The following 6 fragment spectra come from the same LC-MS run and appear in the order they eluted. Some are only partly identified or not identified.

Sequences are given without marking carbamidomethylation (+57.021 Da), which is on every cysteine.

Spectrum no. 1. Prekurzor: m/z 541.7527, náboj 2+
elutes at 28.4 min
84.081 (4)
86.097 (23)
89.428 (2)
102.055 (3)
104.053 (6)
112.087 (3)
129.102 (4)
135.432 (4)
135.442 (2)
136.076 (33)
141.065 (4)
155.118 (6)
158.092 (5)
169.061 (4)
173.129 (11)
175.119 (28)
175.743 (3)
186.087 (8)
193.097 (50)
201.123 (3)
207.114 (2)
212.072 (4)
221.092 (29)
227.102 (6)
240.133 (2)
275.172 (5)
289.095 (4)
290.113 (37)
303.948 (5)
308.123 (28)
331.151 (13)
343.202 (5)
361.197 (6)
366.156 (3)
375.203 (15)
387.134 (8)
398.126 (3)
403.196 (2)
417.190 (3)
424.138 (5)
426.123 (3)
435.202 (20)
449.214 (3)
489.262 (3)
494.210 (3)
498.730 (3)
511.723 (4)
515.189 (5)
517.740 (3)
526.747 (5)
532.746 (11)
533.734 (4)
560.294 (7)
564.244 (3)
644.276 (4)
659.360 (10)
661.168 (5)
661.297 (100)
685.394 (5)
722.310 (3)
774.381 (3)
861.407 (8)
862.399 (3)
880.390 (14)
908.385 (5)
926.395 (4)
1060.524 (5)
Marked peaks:
imm K-NH3 84.08
imm L/I 86.10
imm E 102.06
y(1)-H2O 129.10
imm Y 136.08
int SI-CO 173.13
a(2) 193.10
int SI 201.12
b(2) 221.09
int PE 227.10
y(2) 275.17
int CQ 289.10
b(3)-H2O 290.11
b(3) 308.12
y(5)(2+) 331.15
int PEC 387.13
b(4)-H2O 403.20
y(3)-H2O 417.19
y(3) 435.20
int PECQ 515.19
y(4) 564.24
y(5)-NH3 644.28
y(5) 661.30
y(6) 774.38
y(7) 861.41
Sequences that fit:
1) GYSIPECQK picked at isotope +1 (0.90)
Molecular formula: C46H72N12O16S
Calculated monoisotopic mass: 1080.4910 Da

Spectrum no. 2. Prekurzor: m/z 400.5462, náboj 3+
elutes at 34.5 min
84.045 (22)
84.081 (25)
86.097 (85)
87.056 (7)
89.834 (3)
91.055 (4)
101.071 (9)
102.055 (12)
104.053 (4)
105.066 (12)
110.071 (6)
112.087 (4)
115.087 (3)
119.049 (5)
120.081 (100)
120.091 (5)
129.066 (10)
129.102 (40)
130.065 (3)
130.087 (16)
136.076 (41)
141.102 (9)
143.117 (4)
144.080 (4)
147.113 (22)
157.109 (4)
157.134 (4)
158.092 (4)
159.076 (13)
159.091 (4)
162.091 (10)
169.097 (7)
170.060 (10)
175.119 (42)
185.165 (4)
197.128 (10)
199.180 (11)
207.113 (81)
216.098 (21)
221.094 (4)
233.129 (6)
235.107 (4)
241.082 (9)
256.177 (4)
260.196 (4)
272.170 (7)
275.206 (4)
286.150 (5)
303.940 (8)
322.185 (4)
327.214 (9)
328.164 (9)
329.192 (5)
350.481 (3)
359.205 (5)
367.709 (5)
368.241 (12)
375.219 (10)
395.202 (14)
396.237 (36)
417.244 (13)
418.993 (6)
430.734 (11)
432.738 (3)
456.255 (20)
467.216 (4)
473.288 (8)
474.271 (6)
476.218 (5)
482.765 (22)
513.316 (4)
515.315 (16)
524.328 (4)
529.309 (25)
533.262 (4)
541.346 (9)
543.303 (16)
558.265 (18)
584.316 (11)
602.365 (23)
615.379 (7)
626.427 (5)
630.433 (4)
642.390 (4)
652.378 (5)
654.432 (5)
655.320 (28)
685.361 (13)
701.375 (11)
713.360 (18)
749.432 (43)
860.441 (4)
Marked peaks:
imm R-NH3 112.09
imm F 120.08
imm Y 136.08
y(1)-H2O 157.11
y(1)-NH3 158.09
y(1) 175.12
y(5)(2+) 328.16
a(4) 368.24
y(3) 395.20
b(4) 396.24
b(5) 543.30
y(4) 558.27
y(5) 655.32
b(8) 860.44
Sequences that fit:
1) RAPAFPYGYR picked at isotope +2 (0.99)
Molecular formula: C57H80N16O13
Calculated monoisotopic mass: 1196.6091 Da
From protein: Protein ATP1B4 (Atp1b4, Q99ME6)

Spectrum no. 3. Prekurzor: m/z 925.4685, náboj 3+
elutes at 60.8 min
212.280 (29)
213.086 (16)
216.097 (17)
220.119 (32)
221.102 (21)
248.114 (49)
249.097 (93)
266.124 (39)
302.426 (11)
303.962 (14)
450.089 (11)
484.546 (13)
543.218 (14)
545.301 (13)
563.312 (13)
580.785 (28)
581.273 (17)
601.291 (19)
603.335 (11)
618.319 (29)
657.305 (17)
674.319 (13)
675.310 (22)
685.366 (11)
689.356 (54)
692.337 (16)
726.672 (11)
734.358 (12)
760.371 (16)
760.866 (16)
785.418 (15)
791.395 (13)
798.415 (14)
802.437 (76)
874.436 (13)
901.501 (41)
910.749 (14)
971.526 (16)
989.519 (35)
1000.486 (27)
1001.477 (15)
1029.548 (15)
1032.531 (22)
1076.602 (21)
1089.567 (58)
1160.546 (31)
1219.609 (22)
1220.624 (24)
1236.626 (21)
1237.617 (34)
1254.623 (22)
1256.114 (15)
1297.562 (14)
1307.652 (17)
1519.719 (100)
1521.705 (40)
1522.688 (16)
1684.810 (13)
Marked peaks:
int PD 213.09
int NT 216.10
b(2)-H2O 248.11
b(2)-NH3 249.10
b(2) 266.12
y(5)-NH3 601.29
y(5) 618.32
b(6)-H2O 674.32
b(6)-NH3 675.31
y(6) 689.36
b(6) 692.34
y(14)(2+) 760.37
y(14)(2+) 13C 760.87
y(7)-NH3 785.42
y(7) 802.44
y(8) 901.50
y(9) 1032.53
y(10) 1089.57
y(11) 1220.62
b(11)-H2O 1236.63
b(11)-NH3 1237.62
b(11) 1254.62
y(12) 1307.65
y(14) 1519.72
b(15) 1684.81
Sequences that fit:
1) QHPDTIKFTSVPDSMGMVLAQQNTK picked at isotope +1 (0.90)
Molecular formula: C119H193N33O39S2
Calculated monoisotopic mass: 2772.3575 Da

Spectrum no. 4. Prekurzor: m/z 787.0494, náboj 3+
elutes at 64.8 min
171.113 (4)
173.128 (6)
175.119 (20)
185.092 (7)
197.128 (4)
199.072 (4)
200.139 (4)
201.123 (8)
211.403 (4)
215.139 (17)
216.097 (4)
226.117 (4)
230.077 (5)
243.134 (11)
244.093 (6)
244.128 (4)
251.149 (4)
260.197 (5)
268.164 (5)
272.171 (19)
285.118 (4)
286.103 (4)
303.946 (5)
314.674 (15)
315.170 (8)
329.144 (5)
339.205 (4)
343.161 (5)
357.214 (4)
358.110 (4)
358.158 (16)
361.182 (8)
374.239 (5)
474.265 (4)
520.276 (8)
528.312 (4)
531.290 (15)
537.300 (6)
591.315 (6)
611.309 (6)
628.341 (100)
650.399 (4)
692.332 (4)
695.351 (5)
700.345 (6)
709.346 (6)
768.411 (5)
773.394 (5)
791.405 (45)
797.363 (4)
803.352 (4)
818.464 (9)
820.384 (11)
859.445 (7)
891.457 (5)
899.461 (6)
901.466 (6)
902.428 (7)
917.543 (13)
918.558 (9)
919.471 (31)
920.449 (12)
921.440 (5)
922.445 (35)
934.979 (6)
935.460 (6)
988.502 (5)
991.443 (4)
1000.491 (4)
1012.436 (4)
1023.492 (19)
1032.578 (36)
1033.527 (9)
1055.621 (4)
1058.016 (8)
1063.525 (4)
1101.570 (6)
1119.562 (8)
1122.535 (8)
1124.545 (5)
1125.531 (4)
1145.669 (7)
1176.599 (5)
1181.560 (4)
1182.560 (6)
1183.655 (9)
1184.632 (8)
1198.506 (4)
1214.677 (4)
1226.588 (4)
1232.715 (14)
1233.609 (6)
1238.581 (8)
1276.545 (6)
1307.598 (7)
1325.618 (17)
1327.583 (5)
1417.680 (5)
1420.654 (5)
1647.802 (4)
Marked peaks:
a(2) 215.14
b(2) 243.13
y(2) 260.20
y(3)-NH3 357.21
b(3) 358.16
y(3) 374.24
y(4)-NH3 520.28
y(4) 537.30
y(5) 650.40
b(16)-H2O(2+) 902.43
y(16)(2+) 935.46
y(9) 1032.58
Sequences that fit:
1) IEDMAM(ox)MTHLHEPGVLYNLK picked at isotope +1 (0.35)
2) IEDMAMM(ox)THLHEPGVLYNLK picked at isotope +1 (0.35)
3) IEDM(ox)AMMTHLHEPGVLYNLK picked at isotope +1 (0.05)

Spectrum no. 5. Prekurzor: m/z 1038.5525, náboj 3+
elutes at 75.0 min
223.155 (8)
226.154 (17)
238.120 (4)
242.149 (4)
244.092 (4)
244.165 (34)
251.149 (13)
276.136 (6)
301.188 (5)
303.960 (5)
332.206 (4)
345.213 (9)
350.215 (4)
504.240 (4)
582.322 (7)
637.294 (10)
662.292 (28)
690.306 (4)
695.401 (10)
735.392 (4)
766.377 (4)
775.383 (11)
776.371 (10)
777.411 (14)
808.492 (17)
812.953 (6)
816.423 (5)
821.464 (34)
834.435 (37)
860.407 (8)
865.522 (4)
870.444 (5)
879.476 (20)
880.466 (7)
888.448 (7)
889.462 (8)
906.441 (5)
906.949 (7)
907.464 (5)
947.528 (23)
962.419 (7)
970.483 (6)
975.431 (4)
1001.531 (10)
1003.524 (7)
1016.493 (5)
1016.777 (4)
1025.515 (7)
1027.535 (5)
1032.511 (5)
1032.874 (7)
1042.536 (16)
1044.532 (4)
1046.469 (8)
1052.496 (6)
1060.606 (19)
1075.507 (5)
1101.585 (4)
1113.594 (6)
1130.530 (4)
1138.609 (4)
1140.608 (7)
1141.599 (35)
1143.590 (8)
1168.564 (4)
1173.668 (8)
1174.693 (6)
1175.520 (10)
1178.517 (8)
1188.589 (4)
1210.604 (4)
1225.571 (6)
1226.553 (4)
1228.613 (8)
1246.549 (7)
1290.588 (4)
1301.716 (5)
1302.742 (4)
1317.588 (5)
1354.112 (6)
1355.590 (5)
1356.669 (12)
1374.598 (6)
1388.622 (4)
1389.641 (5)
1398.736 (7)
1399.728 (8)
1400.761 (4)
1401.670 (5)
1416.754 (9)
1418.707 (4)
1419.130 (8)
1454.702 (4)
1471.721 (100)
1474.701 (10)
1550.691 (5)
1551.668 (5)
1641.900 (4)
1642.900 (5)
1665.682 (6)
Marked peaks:
y(2)-H2O 226.15
int QL 242.15
int QD 244.09
y(2) 244.17
y(3) 345.21
int PKDQL 582.32
b(6) 766.38
b(13)-NH3(2+) 776.37
y(7) 777.41
y(15)-NH3(2+) 812.95
y(8)-H2O 816.42
y(15)(2+) 821.46
y(8) 834.44
b(7) 879.48
b(15)(2+) 906.44
b(15)(2+) 13C 906.95
y(9) 947.53
b(16)(2+) 970.48
b(8)-NH3 1025.52
y(19)-NH3(2+) 1027.54
b(8) 1042.54
y(10) 1060.61
b(9) 1141.60
y(11) 1173.67
b(10)-H2O 1210.60
b(10) 1228.61
b(11) 1356.67
y(13)-H2O 1398.74
y(13)-NH3 1399.73
y(13) 1416.75
b(12)-NH3 1454.70
b(12) 1471.72
y(15) 1641.90
y(15) 13C 1642.90
Sequences that fit:
1) AYLRDFIYVSQDPKDQLLLGPTYATPK picked at isotope +1 (0.90)
Molecular formula: C145H222N34O42
Calculated monoisotopic mass: 3111.6281 Da
From protein: Trifunctional enzyme subunit beta, mitochondrial (Hadhb, Q99JY0)

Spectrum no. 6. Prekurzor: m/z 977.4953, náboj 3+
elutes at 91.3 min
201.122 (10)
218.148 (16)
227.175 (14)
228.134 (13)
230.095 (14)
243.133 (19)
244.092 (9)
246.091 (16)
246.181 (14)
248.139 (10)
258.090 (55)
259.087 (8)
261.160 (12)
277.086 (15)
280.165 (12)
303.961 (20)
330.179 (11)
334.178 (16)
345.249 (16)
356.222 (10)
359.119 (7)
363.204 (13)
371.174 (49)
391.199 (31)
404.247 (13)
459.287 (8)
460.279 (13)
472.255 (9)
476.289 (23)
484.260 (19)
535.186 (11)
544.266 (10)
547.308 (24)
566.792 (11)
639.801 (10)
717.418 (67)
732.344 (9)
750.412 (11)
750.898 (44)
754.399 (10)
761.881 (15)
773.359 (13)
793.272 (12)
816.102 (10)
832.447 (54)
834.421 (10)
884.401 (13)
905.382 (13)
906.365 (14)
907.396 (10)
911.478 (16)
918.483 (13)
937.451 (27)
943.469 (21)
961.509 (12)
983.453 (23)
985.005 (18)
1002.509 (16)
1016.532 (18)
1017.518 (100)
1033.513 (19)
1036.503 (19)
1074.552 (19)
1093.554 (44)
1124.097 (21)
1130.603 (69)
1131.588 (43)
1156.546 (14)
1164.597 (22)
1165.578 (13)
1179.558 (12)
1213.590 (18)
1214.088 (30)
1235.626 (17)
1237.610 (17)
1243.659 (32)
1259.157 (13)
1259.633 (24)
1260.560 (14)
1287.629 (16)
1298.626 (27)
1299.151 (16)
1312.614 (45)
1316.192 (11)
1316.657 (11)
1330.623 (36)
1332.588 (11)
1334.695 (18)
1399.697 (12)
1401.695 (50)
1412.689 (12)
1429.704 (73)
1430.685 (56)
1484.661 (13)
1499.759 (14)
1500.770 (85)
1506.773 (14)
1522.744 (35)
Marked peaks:
y(2) 246.18
b(3) 334.18
y(3) 345.25
a(4) 363.20
b(4) 391.20
y(4) 460.28
y(5) 547.31
y(7) 717.42
y(14)(2+) 750.41
y(10) 1016.53
y(22)(2+) 1214.09
y(24)(2+) 1299.15
b(12) 1332.59
y(14) 1499.76
Sequences that fit:
1) GLYGINEDVFLSVPCILGQNGISDVVK with an aluminium ion in place of three protons (+23.958 Da) (unlocalised) (0.40)

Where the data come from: The biological material was derived from Mus musculus. The sample was digested using trypsin. Instrument: Q Exactive HF; fragmentation: HCD.